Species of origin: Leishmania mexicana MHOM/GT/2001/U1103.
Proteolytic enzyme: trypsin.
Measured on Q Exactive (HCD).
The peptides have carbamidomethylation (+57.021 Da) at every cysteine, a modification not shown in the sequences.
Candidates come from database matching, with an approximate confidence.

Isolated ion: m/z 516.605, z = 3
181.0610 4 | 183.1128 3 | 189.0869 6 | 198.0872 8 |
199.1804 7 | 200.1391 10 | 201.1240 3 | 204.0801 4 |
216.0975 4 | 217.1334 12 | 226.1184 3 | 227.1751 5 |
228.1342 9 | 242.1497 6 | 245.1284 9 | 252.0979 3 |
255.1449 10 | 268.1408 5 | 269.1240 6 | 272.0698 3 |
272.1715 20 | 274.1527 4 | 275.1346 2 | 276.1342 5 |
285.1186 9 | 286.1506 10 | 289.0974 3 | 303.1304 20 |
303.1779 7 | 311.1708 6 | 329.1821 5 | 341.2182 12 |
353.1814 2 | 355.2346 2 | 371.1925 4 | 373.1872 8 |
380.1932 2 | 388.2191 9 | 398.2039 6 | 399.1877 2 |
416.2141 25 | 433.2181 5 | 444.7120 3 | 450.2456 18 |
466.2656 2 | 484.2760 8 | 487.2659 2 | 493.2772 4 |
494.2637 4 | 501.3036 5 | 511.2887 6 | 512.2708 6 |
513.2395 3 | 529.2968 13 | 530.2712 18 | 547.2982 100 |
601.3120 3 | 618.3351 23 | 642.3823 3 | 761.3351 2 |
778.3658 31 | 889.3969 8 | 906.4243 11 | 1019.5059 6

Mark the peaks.
- y4, 547.2982
- y6, 778.3658
- b4, 416.2141
- y5, 618.3351
- b3, 303.1304
- y3, 450.2456
- y4-NH3, 530.2712
- b5, 529.2968
- int(PF-CO), 217.1334
- int(NLL), 341.2182
- y7, 906.4243
- int(NL-CO), 200.1391
- y2-NH3, 286.1506
- b3-H2O, 285.1186
- a4, 388.2191
- int(NL), 228.1342
- int(PF), 245.1284
- int(PFQ), 373.1872
- y7-NH3, 889.3969
- int(TN-H2O), 198.0872
- y2, 303.1779
- int(LL-CO), 199.1804
- b2, 189.0869
- b5-NH3, 512.2708
- b4-H2O, 398.2039
- int(IQ), 242.1497
- y8, 1019.5059
- b5-H2O, 511.2887
- int(TNL-H2O), 311.1708
- y3-NH3, 433.2181
- int(LL), 227.1751
- int(FQ), 276.1342
- int(TNL), 329.1821
- a5, 501.3036
- int(TN), 216.0975
- y4++, 274.1527
- b6, 642.3823
- y5-NH3, 601.3120
- int(QC), 289.0974
- y6-NH3, 761.3351
- int(LIQ), 355.2346
- a3, 275.1346
- b4-NH3, 399.1877

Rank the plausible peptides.
STNLLIQCAPFQR - confident, 99%

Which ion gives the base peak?
That's y4 at m/z 547.2982, in other words the last 4 residues (PFQR), charge 1+.